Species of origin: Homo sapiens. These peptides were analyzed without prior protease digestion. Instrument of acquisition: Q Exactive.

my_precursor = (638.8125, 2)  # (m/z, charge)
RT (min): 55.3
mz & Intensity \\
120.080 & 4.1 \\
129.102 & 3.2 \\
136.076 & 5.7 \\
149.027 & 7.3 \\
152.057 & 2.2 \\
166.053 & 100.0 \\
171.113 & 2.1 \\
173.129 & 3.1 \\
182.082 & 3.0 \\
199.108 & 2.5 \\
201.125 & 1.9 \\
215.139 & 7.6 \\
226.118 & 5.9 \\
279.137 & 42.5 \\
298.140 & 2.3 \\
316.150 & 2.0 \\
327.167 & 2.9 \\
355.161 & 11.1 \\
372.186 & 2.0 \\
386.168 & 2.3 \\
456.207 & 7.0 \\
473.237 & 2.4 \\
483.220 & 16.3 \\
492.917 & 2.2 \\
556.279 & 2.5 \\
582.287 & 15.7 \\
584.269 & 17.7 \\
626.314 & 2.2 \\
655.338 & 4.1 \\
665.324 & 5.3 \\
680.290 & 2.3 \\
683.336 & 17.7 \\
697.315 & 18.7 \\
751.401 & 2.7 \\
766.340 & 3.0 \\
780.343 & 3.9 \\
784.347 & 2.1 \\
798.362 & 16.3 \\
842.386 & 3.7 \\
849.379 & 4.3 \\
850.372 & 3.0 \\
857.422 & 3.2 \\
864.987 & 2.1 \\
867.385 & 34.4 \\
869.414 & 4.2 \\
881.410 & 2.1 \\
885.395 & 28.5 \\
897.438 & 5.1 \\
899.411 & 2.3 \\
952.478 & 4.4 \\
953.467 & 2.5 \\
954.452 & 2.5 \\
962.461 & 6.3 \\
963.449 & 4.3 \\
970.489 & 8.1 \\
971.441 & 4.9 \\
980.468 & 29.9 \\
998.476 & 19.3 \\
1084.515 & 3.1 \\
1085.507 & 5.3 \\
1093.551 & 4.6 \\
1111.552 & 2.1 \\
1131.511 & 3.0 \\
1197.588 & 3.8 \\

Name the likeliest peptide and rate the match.
TPQEQVDSLIM[+15.9949]
Probability: 0.99

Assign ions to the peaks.
y_1 = 166.053; y_2 = 279.137; b_2 = 199.108; b_3 = 327.167; b_4 = 456.207; b_5 = 584.269; b_6 = 683.336; b_7 = 798.362; b_8 = 885.395; b_9 = 998.476; y_2-CH4SO = 215.139; b_6-H2O = 665.324; b_8-H2O = 867.385; b_9-H2O = 980.468; b_10-H2O = 1093.551; a_2 = 171.113; a_6 = 655.338; a_9 = 970.489; internal-SL-CO = 173.129; internal-SL = 201.125; internal-PQ = 226.118; internal-DSL-H2O = 298.140; internal-DSL = 316.150; internal-PQE = 355.161; internal-QEQ = 386.168; internal-PQEQ = 483.220; internal-PQEQV = 582.287; internal-PQEQVD = 697.315

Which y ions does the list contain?
y1 and y2.